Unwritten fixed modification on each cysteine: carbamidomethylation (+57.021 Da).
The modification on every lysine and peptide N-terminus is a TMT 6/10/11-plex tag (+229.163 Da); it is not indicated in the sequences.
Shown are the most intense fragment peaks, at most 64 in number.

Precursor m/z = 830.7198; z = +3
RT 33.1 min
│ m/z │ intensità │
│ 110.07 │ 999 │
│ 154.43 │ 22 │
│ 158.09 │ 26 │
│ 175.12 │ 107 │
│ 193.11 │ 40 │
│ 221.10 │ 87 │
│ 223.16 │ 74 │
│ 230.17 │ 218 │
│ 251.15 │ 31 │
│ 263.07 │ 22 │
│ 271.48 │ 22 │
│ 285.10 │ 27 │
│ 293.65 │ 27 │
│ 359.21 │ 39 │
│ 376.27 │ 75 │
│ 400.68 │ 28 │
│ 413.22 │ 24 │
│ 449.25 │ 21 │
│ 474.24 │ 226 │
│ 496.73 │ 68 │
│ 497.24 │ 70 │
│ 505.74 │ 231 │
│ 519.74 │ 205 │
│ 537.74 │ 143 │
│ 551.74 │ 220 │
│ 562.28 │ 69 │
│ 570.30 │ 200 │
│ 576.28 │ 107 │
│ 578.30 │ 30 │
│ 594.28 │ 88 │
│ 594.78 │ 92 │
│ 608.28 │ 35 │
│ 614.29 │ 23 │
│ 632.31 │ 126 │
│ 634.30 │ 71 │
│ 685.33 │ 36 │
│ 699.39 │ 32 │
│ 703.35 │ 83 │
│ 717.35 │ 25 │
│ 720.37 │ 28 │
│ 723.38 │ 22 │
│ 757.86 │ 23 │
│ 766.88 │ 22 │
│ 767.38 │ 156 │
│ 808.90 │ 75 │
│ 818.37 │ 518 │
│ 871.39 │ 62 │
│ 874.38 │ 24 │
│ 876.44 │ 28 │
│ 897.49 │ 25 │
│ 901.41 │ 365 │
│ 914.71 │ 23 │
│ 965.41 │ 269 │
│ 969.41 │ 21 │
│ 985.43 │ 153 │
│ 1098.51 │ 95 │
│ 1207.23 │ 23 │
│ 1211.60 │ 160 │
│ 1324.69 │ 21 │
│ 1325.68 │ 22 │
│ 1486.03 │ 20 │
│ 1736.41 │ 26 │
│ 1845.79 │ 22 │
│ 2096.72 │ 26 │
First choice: EDGTADM[+15.9949]HIIINGEDM[+15.9949]GPSAR
Conf.: 0.99
Molecular formula: C98[13C]4H165N28[15N]O39S2
Calculated mass: 2489.1365 Da
Precursor error: +0.4 ppm
Explained intensity: 67%
Protein match: Neuralized-like protein 2 (Neurl2, Q9D0S4)
Species: Mus musculus
Neutral mass: 2489.138 Da
Order taken from the database: G3-T4, I10-D15, M16-A20
What each peak is:
imm(H) 110.07
b6 818.37
b7-CH4SO 901.41
b7 965.41
b2 474.24
b8++ 551.74
tag ion 230.17
y6-CH4SO 570.30
y12-CH4SO 1211.60
y10-CH4SO 985.43
b4 632.31
y1 175.12
y11-CH4SO 1098.51
b5 703.35
internal HI-CO 223.16
y6 634.30
y9-CH4SO 871.39
b1 359.21
b5-H2O 685.33
b9++ 608.28
internal HI 251.15
internal M[+15.9949]H 285.10
y1-NH3 158.09
y4-NH3 413.22
b4-H2O 614.29
internal DM[+15.9949] 263.07
y13-CH4SO 1324.69

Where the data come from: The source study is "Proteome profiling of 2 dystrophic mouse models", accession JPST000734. The sample was obtained from Mus musculus. Conditions of this sample: strain: C57BL/6 background; material: tibialis anterior muscle; health: mixed: healthy and Duchenne muscular dystrophy models; time: 16 weeks of age; multiplexed genotypes: wild type, mdx, mdx52 (3 mice each); fraction: IEF fraction 11. Peptides were generated by digestion with trypsin. How were the spectra acquired? On Q Exactive, using HCD.